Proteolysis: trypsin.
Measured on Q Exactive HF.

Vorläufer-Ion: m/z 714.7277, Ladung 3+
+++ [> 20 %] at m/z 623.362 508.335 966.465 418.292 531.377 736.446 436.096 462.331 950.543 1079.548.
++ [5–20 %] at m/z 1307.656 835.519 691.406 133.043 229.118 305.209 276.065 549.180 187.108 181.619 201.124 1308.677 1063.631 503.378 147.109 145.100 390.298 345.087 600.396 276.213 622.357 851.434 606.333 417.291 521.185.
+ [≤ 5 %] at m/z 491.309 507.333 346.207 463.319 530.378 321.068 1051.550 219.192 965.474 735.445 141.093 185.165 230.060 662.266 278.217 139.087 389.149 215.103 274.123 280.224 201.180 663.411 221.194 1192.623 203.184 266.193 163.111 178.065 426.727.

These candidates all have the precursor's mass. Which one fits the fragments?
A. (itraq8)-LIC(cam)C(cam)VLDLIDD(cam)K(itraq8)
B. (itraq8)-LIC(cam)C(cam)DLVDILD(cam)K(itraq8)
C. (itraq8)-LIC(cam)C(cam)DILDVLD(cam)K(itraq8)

C fits best.

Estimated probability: 90%
Identified fragments:
623.36 y2
736.45 y3
835.52 y4
950.54 y5
1063.63 y6
418.29 b1
531.38 b2
691.41 b3
851.43 b4
966.47 b5
1079.55 b6
1192.62 b7
1307.66 b8
606.33 y2-NH3
390.30 a1
503.38 a2
663.41 a3
1051.55 a6
187.11 int DV-CO
201.12 int DI-CO
215.10 int DV
229.12 int DI
276.07 int C(cam)D
321.07 int C(cam)C(cam)
389.15 int C(cam)DI
436.10 int C(cam)C(cam)D
549.18 int IC(cam)C(cam)D
133.04 imm(C(cam))
305.21 whole tag